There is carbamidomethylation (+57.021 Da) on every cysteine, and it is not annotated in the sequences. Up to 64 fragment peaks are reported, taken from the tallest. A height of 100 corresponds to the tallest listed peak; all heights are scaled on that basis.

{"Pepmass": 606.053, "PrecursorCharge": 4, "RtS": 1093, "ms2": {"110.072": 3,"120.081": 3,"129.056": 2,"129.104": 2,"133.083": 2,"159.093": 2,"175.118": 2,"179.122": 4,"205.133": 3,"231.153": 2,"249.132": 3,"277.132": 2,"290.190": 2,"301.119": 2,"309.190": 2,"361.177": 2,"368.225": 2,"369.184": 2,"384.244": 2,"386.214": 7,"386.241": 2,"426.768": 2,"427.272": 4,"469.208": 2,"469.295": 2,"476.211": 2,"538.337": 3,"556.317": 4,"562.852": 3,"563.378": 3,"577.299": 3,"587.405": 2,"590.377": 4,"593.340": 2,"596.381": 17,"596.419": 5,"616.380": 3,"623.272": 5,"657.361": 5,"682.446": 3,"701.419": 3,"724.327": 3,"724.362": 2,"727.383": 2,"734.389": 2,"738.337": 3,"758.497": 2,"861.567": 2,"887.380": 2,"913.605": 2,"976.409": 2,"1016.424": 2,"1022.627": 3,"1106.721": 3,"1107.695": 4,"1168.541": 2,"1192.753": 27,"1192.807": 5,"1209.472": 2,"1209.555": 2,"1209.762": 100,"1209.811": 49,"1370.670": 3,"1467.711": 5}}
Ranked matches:
  TKEALGGADSGLTEFESATGIPNR (tentative)
Observed mass: 2420.183 Da
Peak assignments:
175.118 → y1
386.214 → y3
556.317 → y5
657.361 → b7
369.184 → y3-17
120.081 → imm F

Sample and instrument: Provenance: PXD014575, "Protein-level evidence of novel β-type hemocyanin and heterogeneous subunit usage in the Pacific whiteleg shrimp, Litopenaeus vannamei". Sample: Penaeus vannamei. The protease here was trypsin. Instrument: TripleTOF 5600.